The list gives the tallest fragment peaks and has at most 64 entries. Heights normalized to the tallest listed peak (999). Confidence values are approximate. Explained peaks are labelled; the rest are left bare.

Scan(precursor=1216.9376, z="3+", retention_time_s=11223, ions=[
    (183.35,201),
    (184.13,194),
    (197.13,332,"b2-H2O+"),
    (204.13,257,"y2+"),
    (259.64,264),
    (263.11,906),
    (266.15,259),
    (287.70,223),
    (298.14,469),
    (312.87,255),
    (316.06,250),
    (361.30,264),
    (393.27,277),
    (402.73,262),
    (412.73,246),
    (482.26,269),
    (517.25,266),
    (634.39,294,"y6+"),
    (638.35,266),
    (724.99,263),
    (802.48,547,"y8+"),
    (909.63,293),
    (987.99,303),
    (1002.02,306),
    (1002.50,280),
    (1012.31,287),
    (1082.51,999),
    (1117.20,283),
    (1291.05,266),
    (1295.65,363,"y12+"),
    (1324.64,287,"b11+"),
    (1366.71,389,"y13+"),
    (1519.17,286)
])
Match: LTAGFDWLKYELDSTSAPTWASYENPAGFLLGK (prob. 60%)
Measured neutral mass: 3647.791 Da

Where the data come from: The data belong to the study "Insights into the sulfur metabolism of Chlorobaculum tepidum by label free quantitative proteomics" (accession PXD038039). The biological material was derived from Chlorobaculum tepidum TLS. Sample details: material: whole cell lysate; time: 20 hours post incubation. The digesting enzyme was trypsin. The technique used to fragment the peptides was HCD.